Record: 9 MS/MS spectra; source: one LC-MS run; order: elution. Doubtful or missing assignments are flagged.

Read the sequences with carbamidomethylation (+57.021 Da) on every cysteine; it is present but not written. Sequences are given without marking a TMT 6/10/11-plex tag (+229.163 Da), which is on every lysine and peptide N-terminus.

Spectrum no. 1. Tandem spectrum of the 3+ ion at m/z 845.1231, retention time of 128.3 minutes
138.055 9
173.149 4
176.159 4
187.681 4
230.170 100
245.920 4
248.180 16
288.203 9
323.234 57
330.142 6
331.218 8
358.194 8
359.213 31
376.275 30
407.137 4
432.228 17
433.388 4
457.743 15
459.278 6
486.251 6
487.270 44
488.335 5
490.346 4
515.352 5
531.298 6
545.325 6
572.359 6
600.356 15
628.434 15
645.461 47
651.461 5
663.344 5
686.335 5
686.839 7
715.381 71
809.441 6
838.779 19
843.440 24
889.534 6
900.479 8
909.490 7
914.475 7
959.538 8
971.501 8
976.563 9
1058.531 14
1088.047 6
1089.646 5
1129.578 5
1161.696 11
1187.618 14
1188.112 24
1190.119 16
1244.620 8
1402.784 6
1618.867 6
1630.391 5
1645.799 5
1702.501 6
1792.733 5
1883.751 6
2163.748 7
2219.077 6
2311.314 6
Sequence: EQLDQAGSANQALSEDIRK with an M+2 precursor, 0.99
Calculated mass: 2530.3393 Da
From protein: Rootletin (CROCC, Q5TZA2)
Organism: Homo sapiens
Residues the ladder does not order: N10-A12, E15-D16, I17-R18
Peaks accounted for: 376.28: y1 +K; 645.46: y3 +IR; 323.23: y3 2+; 889.53: y5 +ED; 976.56: y6 +S; 1089.65: y7 +L; 545.33: y7 2+; 1402.78: y10 +NQA; 809.44: y13 2+ +GSA; 359.21: b1 +E; 487.27: b2 +Q; 600.36: b3 +L; 715.38: b4 +D; 843.44: b5 +Q; 914.48: b6 +A; 971.50: b7 +G; 1058.53: b8 +S; 1129.58: b9 +A; 515.35: y2-NH3; 628.43: y3-NH3; 959.54: y6-NH3; 900.48: y15-NH3 2+; 331.22: a1; 459.28: a2; 572.36: a3; 838.78: parent-NH3 3+; 330.14: int. GSAN; 230.17: whole tag

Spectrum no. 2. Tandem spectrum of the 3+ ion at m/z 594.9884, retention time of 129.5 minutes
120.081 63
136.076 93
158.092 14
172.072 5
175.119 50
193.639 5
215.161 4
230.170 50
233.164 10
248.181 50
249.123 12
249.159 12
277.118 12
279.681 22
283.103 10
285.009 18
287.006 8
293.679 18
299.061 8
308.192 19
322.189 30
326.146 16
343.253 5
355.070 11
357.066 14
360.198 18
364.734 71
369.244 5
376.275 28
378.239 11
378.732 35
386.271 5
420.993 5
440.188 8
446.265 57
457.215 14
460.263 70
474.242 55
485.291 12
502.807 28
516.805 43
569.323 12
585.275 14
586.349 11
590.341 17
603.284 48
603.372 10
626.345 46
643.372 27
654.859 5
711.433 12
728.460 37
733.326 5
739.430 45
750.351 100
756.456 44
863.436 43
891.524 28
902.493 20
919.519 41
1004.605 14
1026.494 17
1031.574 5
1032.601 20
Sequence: RAEGLYLFENGQR with an M+1 precursor, 0.99
Calculated mass: 1780.9423 Da
From protein: C-type lectin domain family 11 member A (CLEC11A, Q9Y240)
Organism: Homo sapiens
Residues the ladder does not order: A2-E3, G11-Q12
Peaks accounted for: 175.12: y1 +R; 360.20: y3 +GQ; 474.24: y4 +N; 603.28: y5 +E; 750.35: y6 +F; 863.44: y7 +L; 1026.49: y8 +Y; 386.27: b1 +R; 193.64: b1 2+; 586.35: b3 +AE; 293.68: b3 2+; 643.37: b4 +G; 322.19: b4 2+; 756.46: b5 +L; 378.73: b5 2+; 919.52: b6 +Y; 460.26: b6 2+; 1032.60: b7 +L; 516.81: b7 2+; 590.34: b8 2+ +F; 654.86: b9 2+ +E; 158.09: y1-NH3; 457.22: y4-NH3; 585.28: y5-H2O; 733.33: y6-NH3; 569.32: b3-NH3; 626.35: b4-NH3; 739.43: b5-NH3; 902.49: b6-NH3; 728.46: a5; 891.52: a6; 1004.61: a7; 172.07: int. NG; 249.12: int. FE-CO; 277.12: int. FE; 120.08: F immonium; 136.08: Y immonium; 230.17: whole tag

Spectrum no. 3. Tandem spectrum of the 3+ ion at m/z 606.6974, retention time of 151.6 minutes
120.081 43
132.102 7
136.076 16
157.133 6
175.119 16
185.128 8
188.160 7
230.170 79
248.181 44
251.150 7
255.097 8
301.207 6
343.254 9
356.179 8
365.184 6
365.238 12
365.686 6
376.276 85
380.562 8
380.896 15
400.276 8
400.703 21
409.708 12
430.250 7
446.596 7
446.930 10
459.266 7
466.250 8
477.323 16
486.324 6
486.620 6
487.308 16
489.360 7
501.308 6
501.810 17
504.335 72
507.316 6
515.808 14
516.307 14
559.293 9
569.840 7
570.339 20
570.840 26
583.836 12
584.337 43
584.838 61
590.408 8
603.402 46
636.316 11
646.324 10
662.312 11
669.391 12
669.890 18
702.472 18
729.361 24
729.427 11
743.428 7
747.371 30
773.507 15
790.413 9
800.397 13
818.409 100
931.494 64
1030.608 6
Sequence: AEESTAIIAVVQK with an M+1 precursor, 0.99
Calculated mass: 1816.0712 Da
From protein: Rho GTPase-activating protein 6 (ARHGAP6, O43182)
Organism: Homo sapiens
Residues the ladder does not order: none
Peaks accounted for: 376.28: y1 +K; 504.34: y2 +Q; 603.40: y3 +V; 702.47: y4 +V; 773.51: y5 +A; 301.21: b1 +A; 430.25: b2 +E; 559.29: b3 +E; 646.32: b4 +S; 747.37: b5 +T; 818.41: b6 +A; 931.49: b7 +I; 486.32: y2-H2O; 487.31: y2-NH3; 729.36: b5-H2O; 800.40: b6-H2O; 790.41: a6; 157.13: int. AI-CO; 185.13: int. AI; 230.17: whole tag

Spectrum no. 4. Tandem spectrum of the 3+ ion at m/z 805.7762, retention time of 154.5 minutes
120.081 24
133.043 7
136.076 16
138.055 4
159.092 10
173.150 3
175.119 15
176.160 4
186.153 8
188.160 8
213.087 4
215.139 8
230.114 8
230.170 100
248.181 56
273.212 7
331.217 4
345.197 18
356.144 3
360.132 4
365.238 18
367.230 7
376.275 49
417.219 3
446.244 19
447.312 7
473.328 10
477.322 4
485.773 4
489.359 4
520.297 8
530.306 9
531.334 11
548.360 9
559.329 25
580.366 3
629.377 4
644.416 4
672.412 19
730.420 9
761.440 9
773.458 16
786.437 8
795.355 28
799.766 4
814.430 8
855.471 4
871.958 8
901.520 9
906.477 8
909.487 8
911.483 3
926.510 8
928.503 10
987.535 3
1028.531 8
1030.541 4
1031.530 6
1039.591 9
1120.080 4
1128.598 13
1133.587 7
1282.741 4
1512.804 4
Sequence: DTLITQCAQILACYRK with an M+3 precursor, 0.85; DTLITQCAQ[+0.9840]ILACYRK with an M+2 precursor, 0.10
Calculated mass: 2411.3071 Da
From protein: Protein transport protein Sec24C (SEC24C, P53992)
Organism: Homo sapiens
Residues the ladder does not order: C7-I10, C13-R15
Peaks accounted for, taking the likeliest candidate: 376.28: y1 +K; 855.47: y4 +CYR; 926.51: y5 +A; 1039.59: y6 +L; 520.30: y6 2+; 345.20: b1 +D; 446.24: b2 +T; 559.33: b3 +L; 672.41: b4 +I; 773.46: b5 +T; 901.52: b6 +Q; 909.49: y5-NH3; 531.33: a3; 644.42: a4; 360.13: int. QCA; 133.04: C(cam) immonium; 136.08: Y immonium; 230.17: whole tag

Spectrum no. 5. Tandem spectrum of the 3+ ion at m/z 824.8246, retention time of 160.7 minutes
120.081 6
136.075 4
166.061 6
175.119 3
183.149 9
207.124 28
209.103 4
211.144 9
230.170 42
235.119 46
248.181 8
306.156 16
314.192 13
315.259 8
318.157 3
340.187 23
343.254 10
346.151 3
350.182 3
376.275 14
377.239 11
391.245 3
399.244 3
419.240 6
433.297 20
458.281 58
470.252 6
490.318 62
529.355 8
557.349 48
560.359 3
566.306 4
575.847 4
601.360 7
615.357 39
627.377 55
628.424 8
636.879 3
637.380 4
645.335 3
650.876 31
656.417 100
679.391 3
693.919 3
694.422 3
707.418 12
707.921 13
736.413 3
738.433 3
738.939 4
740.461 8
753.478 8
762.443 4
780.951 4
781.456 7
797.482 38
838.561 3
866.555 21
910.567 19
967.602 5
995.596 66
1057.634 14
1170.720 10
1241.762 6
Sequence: IDVVPIEPHALFLGIHGGK with an M+2 precursor, 0.99
Calculated mass: 2469.4513 Da
From protein: Interleukin-1 receptor antagonist protein (IL1RN, P18510)
Organism: Homo sapiens
Residues the ladder does not order: P5-I6, P8-H9
Peaks accounted for: 376.28: y1 +K; 433.30: y2 +G; 490.32: y3 +G; 627.38: y4 +H; 314.19: y4 2+; 740.46: y5 +I; 797.48: y6 +G; 399.24: y6 2+; 910.57: y7 +L; 1057.63: y8 +F; 1170.72: y9 +L; 1241.76: y10 +A; 738.43: y12 2+ +PH; 343.25: b1 +I; 458.28: b2 +D; 557.35: b3 +V; 656.42: b4 +V; 866.56: b6 +PI; 995.60: b7 +E; 615.36: b9 2+ +PH; 650.88: b10 2+ +A; 707.42: b11 2+ +L; 780.95: b12 2+ +F; 315.26: a1; 529.36: a3; 628.42: a4; 838.56: a6; 967.60: a7; 183.15: int. PI-CO; 207.12: int. PH-CO; 209.10: int. HA; 211.14: int. PI; 235.12: int. PH; 306.16: int. PHA; 340.19: int. PIE; 419.24: int. PHAL; 566.31: int. PHALF; 645.34: int. PIEPHA; 679.39: int. PHALFL; 120.08: F immonium; 230.17: whole tag; 707.92: b11 2+ isotope; 738.94: y12 2+ isotope; 781.46: b12 2+ isotope

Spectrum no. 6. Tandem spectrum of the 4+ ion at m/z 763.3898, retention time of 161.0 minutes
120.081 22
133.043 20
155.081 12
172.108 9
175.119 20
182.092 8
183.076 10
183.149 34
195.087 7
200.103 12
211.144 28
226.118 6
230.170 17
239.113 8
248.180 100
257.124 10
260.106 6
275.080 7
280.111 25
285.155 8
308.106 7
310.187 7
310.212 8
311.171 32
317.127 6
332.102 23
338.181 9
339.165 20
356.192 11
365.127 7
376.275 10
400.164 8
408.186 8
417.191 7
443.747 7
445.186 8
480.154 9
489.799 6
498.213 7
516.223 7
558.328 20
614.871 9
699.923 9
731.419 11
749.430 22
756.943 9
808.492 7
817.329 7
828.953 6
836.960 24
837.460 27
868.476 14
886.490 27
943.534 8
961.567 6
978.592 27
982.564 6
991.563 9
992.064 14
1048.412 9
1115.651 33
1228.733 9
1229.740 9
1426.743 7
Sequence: QAGVCFGDSGSPLVCN[+0.9840]GLIHGIASFVR with an M+2 precursor, 0.45; QAGVCFGDSGSPLVCNGLIHGIASFVR with an M+3 precursor, 0.10; other, 0.45
Peaks accounted for, taking the likeliest candidate: 175.12: y1 +R; 749.43: y7; 886.49: y8 +H; 443.75: y8 2+; 828.95: y15 2+; 731.42: y7-H2O; 868.48: y8-H2O; 120.08: F immonium; 133.04: C(cam) immonium; 230.17: whole tag

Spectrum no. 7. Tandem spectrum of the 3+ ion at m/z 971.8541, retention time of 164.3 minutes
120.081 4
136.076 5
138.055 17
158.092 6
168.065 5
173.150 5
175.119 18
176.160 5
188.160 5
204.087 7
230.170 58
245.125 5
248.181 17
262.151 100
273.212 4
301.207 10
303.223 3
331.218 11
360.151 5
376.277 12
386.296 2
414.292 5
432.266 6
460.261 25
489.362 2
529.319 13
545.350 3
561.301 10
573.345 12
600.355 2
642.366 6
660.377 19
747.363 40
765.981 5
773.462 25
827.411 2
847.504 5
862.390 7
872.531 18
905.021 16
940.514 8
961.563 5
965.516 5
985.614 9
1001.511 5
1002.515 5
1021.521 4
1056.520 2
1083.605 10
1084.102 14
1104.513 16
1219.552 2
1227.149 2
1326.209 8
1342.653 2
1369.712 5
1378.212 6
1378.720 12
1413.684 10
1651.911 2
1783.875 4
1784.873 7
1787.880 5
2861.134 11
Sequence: TEISLVLTSKYDIEDGEAIDSR with an M+1 precursor, 0.99
Calculated mass: 2911.5432 Da
From protein: Ras GTPase-activating-like protein IQGAP2 (IQGAP2, Q13576)
Organism: Homo sapiens
Residues the ladder does not order: T8-K10, G16-E17, A18-D20
Peaks accounted for: 175.12: y1 +R; 262.15: y2 +S; 561.30: y5 +AID; 747.36: y7 +GE; 862.39: y8 +D; 1104.51: y10 +IE; 1219.55: y11 +D; 1227.15: y20 2+; 331.22: b1 +T; 460.26: b2 +E; 573.35: b3 +I; 660.38: b4 +S; 773.46: b5 +L; 872.53: b6 +V; 985.61: b7 +L; 765.98: b10 2+ +TSK; 847.50: b11 2+ +Y; 905.02: b12 2+ +D; 961.56: b13 2+ +I; 1083.61: b15 2+ +ED; 1326.21: b20 2+; 1369.71: b21 2+ +S; 158.09: y1-NH3; 245.13: y2-NH3; 360.15: y3-NH3; 642.37: b4-H2O; 303.22: a1; 432.27: a2; 545.35: a3; 965.52: parent-H2O 3+; 136.08: Y immonium; 230.17: whole tag; 1084.10: b15 2+ isotope

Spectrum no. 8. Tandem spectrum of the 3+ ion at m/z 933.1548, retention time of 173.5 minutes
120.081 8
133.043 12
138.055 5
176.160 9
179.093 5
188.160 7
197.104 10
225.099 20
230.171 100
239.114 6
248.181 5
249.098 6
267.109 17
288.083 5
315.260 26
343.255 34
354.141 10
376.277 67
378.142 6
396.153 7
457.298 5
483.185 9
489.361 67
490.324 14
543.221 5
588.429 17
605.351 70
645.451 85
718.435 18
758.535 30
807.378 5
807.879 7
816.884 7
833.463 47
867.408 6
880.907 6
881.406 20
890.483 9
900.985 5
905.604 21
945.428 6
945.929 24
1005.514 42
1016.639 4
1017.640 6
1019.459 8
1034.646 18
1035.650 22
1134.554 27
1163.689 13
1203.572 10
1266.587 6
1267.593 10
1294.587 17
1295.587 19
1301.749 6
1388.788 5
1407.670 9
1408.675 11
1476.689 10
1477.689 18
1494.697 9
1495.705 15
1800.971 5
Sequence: IFDLDGDECLSHEEFLGVLK with an M+3 precursor, 0.99
Calculated mass: 2793.4301 Da
From protein: Calcium uptake protein 2, mitochondrial (MICU2, Q8IYU8)
Organism: Homo sapiens
Residues the ladder does not order: none
Peaks accounted for: 376.28: y1 +K; 489.36: y2 +L; 588.43: y3 +V; 645.45: y4 +G; 758.54: y5 +L; 905.60: y6 +F; 1034.65: y7 +E; 1163.69: y8 +E; 343.26: b1 +I; 490.32: b2 +F; 605.35: b3 +D; 718.44: b4 +L; 833.46: b5 +D; 890.48: b6 +G; 1005.51: b7 +D; 1134.55: b8 +E; 1294.59: b9 +C; 1407.67: b10 +L; 1494.70: b11 +S; 880.91: b13 2+ +HE; 945.43: b14 2+ +E; 1016.64: y7-H2O; 1476.69: b11-H2O; 807.38: b12-H2O 2+; 315.26: a1; 1266.59: a9; 197.10: int. SH-CO; 225.10: int. SH; 239.11: int. HE-CO; 249.10: int. HE-H2O; 267.11: int. HE; 288.08: int. DGD; 354.14: int. SHE; 378.14: int. HEE-H2O; 396.15: int. HEE; 483.19: int. SHEE; 543.22: int. HEEF; 120.08: F immonium; 133.04: C(cam) immonium; 230.17: whole tag; 807.88: b12-H2O 2+ isotope; 881.41: b13 2+ isotope; 945.93: b14 2+ isotope; 1017.64: y7-H2O isotope; 1035.65: y7 isotope; 1267.59: a9 isotope; 1295.59: b9 isotope; 1408.68: b10 isotope; 1477.69: b11-H2O isotope; 1495.71: b11 isotope

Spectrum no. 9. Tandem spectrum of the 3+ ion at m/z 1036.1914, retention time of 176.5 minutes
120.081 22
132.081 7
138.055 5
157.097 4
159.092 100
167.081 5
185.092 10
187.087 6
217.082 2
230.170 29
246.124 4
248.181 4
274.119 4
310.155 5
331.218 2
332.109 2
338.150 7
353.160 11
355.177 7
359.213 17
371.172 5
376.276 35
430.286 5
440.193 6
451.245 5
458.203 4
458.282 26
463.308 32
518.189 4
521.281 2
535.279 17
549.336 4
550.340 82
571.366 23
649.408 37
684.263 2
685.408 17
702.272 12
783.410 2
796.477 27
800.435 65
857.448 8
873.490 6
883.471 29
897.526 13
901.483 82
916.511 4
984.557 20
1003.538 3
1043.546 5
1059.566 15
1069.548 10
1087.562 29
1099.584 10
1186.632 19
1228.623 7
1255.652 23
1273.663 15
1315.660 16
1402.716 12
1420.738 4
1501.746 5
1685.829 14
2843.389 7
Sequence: EVLNDTWVSFPSWSEDSTFVSSK with an M+1 precursor, 0.99
Calculated mass: 3104.5384 Da
From protein: Paired amphipathic helix protein Sin3a (SIN3A, Q96ST3)
Organism: Homo sapiens
Residues the ladder does not order: P11-S12
Peaks accounted for: 376.28: y1 +K; 463.31: y2 +S; 550.34: y3 +S; 649.41: y4 +V; 796.48: y5 +F; 897.53: y6 +T; 984.56: y7 +S; 1099.58: y8 +D; 1228.62: y9 +E; 1315.66: y10 +S; 1501.75: y11 +W; 1685.83: y13 +PS; 359.21: b1 +E; 458.28: b2 +V; 571.37: b3 +L; 685.41: b4 +N; 800.44: b5 +D; 901.48: b6 +T; 1087.56: b7 +W; 1186.63: b8 +V; 1273.66: b9 +S; 1420.74: b10 +F; 783.41: b5-NH3; 883.47: b6-H2O; 1069.55: b7-H2O; 1255.65: b9-H2O; 1402.72: b10-H2O; 331.22: a1; 430.29: a2; 873.49: a6; 1059.57: a7; 157.10: int. PS-CO; 167.08: int. PS-H2O; 185.09: int. PS; 217.08: int. DT; 246.12: int. SW-CO; 274.12: int. SW; 332.11: int. SED; 353.16: int. PSW-H2O; 371.17: int. PSW; 458.20: int. PSWS; 518.19: int. WSED; 702.27: int. PSWSED; 120.08: F immonium; 159.09: W immonium; 230.17: whole tag

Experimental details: Source species: Homo sapiens. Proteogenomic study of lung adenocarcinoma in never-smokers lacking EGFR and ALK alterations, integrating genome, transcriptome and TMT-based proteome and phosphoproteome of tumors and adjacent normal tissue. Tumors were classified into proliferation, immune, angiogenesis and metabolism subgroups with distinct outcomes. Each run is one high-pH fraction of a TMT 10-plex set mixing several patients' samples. The peptides result from digestion with trypsin. Data were collected with HCD fragmentation on Q Exactive.